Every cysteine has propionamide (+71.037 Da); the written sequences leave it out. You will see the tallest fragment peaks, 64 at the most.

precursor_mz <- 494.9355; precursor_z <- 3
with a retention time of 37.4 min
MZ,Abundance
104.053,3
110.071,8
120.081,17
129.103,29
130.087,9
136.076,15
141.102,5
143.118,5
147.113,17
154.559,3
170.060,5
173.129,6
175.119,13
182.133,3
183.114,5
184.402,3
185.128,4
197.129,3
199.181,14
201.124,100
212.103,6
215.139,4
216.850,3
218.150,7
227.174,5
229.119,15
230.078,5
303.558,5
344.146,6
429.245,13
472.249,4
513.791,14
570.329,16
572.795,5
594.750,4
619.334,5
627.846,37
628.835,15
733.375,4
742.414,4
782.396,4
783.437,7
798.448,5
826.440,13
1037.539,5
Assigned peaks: 201.12 -> a2; 627.85 -> y12^2; 129.10 -> y1-H2O; 147.11 -> y1; 570.33 -> y11^2; 229.12 -> b2; 513.79 -> y10^2; 429.25 -> y4; 130.09 -> y1-NH3; 783.44 -> y8; 218.15 -> y2; 344.15 -> b3; 212.10 -> internal PN; 619.33 -> y12-NH3^2; 472.25 -> internal DISR; 197.13 -> internal VP
Candidate: DLDISRPGTVPNAK
Certainty: 0.99
PTMs: none
Chemical formula: C63H107N19O22
Precursor mass error: +0.6 ppm
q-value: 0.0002
Protein: NDRG family member 4 (NDRG4, A0AAA9SKQ0)
Precursor neutral mass: 1481.785 Da

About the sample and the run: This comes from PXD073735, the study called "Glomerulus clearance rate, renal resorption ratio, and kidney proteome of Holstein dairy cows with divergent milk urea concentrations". This one is from Bos taurus. Sample details: strain: German Holstein; material: kidney cortex and medulla; medium: total mixed ration, 15% crude protein. Proteins were digested with trypsin. These spectra were measured on Q Exactive HF.